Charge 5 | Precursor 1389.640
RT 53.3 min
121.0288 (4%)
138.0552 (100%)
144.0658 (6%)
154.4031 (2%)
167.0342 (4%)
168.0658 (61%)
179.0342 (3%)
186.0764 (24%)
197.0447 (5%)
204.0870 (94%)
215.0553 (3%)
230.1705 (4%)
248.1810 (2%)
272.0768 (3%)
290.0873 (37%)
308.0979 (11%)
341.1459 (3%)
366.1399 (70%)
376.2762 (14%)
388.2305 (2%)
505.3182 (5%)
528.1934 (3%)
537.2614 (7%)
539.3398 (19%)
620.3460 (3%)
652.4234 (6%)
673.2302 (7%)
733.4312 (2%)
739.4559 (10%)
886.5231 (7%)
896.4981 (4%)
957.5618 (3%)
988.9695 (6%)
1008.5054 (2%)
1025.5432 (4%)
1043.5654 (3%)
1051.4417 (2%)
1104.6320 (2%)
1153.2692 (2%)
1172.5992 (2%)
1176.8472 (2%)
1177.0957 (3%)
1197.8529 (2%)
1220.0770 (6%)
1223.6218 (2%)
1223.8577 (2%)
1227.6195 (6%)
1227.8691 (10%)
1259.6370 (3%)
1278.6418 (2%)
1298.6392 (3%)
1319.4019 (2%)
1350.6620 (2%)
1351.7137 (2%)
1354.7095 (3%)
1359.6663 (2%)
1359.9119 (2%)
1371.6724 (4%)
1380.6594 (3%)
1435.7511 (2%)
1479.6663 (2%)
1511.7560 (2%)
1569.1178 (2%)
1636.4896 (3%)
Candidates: no peptide assigned
Precursor neutral mass: 6943.164 Da

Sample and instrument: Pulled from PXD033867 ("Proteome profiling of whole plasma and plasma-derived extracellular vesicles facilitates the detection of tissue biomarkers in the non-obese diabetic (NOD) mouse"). Organism(s): Mus musculus. The sample: strain: NOD; fraction: HiRIEF fraction 02. The proteins were cleaved with trypsin. The spectra come from Q Exactive HF, and fragmentation was by HCD.